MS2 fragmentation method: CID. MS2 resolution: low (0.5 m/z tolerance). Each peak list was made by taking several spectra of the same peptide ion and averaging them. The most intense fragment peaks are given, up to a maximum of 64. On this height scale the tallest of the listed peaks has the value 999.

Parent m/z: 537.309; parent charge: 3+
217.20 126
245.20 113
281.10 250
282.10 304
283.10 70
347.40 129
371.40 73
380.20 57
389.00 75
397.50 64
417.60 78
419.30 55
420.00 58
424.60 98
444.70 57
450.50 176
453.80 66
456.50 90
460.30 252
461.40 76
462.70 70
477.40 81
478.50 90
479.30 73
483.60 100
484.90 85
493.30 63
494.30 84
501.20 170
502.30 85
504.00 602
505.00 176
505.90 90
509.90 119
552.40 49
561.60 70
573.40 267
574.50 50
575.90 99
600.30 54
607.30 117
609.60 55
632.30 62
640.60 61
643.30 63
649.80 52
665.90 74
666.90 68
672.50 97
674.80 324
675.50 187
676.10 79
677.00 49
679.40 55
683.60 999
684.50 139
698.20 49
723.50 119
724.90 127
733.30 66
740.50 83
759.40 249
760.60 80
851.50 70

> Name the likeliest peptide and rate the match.
MLPPLGNQWIISIK
Probability correct: 0.99

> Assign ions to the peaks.
a2: 217.20
b2: 245.20
y3: 347.40
y4: 460.30
y4+i: 461.40
y8^2: 501.20
b5: 552.40
y5: 573.40
y5+i: 574.50
b10^2: 575.90
y12^2: 683.60
b7: 723.50
y6: 759.40
y6+i: 760.60
b8: 851.50